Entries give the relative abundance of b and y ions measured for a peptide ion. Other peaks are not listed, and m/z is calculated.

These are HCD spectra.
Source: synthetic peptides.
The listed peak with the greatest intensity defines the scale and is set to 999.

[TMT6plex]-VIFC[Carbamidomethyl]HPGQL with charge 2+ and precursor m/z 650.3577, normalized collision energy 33
260.1605 (110) y2
317.1819 (90) y3
329.2386 (150) b1
414.2347 (999) y4
442.3227 (130) b2
443.7440 (230) b5(2+)
492.2704 (30) b6(2+)
520.7811 (270) b7(2+)
551.2936 (40) y5
584.8104 (470) b8(2+)
589.3911 (160) b3
711.3243 (10) y6
749.4218 (549) b4
886.4807 (819) b5
971.4767 (30) y8
1040.5549 (20) b7

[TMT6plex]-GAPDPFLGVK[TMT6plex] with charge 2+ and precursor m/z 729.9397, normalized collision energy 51
287.1917 (999) b1
358.2288 (619) b2
376.2757 (370) y1
455.2816 (40) b3
475.3441 (90) y2
532.3656 (230) y3
570.3085 (639) b4
645.4497 (100) y4
667.3613 (30) b5
792.5181 (30) y5
814.4297 (40) b6
889.5709 (50) y6

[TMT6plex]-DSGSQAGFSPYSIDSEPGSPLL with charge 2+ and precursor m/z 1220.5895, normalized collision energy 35
245.1860 (170) y2
342.2387 (899) y3
345.1971 (270) b1
429.2708 (110) y4
432.2292 (50) b2
489.2506 (50) b3
576.2827 (210) b4
583.3450 (999) y6
704.3412 (340) b5
775.3784 (320) b6
832.3998 (350) b7
979.4683 (569) b8
1066.5002 (679) b9
1163.5530 (30) b10
1326.6163 (110) b11
1413.6484 (90) b12
1526.7324 (50) b13
1641.7594 (80) b14
1728.7914 (30) b15
1857.8340 (80) b16

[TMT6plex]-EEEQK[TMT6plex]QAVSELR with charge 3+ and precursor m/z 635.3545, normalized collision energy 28
175.1190 (180) y1
288.2030 (999) y2
359.2128 (50) b1
488.2554 (40) b2
504.2776 (30) y4
551.8109 (80) b5(2+)
580.3535 (20) y8(2+)
603.3461 (20) y5
615.8401 (70) b6(2+)
617.2980 (40) b3
644.3828 (80) y9(2+)
651.3587 (80) b7(2+)
674.3832 (20) y6
700.8929 (90) b8(2+)
708.9041 (40) y10(2+)
744.4089 (40) b9(2+)
773.4254 (30) y11(2+)
808.9302 (470) b10(2+)
865.4723 (80) b11(2+)

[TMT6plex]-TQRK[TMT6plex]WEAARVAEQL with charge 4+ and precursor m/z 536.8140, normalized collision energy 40
132.1019 (615) y1
260.1605 (77) y2
308.1924 (154) b3(2+)
324.8833 (115) b4(3+)
331.2179 (115) b1
429.9240 (269) b6(3+)
453.6030 (154) b7(3+)
459.2765 (115) b2
477.2820 (230) b8(3+)
529.3157 (192) b9(3+)
562.3386 (77) b10(3+)
562.6598 (115) y12(3+)
586.0176 (154) b11(3+)
605.3460 (154) y13(3+)
629.0318 (999) b12(3+)
644.3823 (115) b6(2+)
671.7180 (269) b13(3+)
715.4097 (115) y6
786.4468 (77) y7
857.4839 (192) y8
986.5266 (77) y9
1172.6058 (77) y10

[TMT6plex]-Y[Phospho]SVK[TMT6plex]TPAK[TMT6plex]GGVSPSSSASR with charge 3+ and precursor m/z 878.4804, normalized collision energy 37
175.1190 (609) y1
262.1510 (90) y2
333.1881 (90) y3
420.2201 (130) y4
473.1999 (220) b1
507.2521 (90) y5
508.7827 (240) b4(2+)
559.3066 (90) b5(2+)
560.2319 (160) b2
643.3515 (80) b7(2+)
659.3003 (170) b3
674.8727 (250) y12(2+)
691.3369 (470) y7
758.9177 (999) y14(2+)
778.3690 (450) y8
809.4415 (260) y15(2+)
821.9805 (420) b8(2+)
850.4912 (110) b9(2+)
877.4374 (100) y9
928.5361 (180) b11(2+)
934.4589 (190) y10
972.0521 (90) b12(2+)
988.0705 (170) y16(2+)
991.4803 (529) y11
1016.5582 (220) b4
1037.6046 (140) y17(2+)
1081.1207 (250) y18(2+)
1230.1611 (370) b18(2+)
1348.7382 (80) y12
1516.8281 (210) y14
1617.8757 (70) y15